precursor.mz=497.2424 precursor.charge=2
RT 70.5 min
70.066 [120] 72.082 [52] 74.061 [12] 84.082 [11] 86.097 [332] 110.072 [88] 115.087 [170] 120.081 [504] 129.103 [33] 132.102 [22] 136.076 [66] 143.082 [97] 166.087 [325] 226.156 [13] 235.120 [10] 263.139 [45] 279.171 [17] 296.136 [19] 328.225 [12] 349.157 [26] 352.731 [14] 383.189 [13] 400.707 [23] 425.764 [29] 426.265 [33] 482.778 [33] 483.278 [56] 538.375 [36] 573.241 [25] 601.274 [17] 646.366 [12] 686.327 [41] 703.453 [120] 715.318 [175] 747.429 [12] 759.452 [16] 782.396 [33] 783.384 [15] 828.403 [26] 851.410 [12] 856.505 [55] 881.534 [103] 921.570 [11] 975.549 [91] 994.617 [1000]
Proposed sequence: AATGHYNLF
Confidence: 0.98
Not ruled out: nothing close
Mods: none
Molecular formula: C46H64N12O13
Theoretical neutral mass: 992.4716 Da
Protein match: Urea transporter 2 (SLC14A2, Q15849)
What each peak is: 74.061: imm(T), 86.097: imm(L/I), 110.072: imm(H), 115.087: a2, 120.081: imm(F), 136.076: imm(Y), 143.082: b2, 166.087: y1, 279.171: y2, 296.136: TGH internal, 349.157: b7-H2O^2, 601.274: b6, 715.318: b7, 828.403: b8, 851.410: y7

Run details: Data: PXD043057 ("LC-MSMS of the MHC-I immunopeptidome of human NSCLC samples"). Organism of origin: Homo sapiens. Recorded for this sample: material: lung tumor tissue; clinical group: non-small cell lung carcinoma; extract: MHC class I immunoprecipitation (W6/32), eluted peptides. Enzyme: none (no digestion step). Instrument = orbitrap.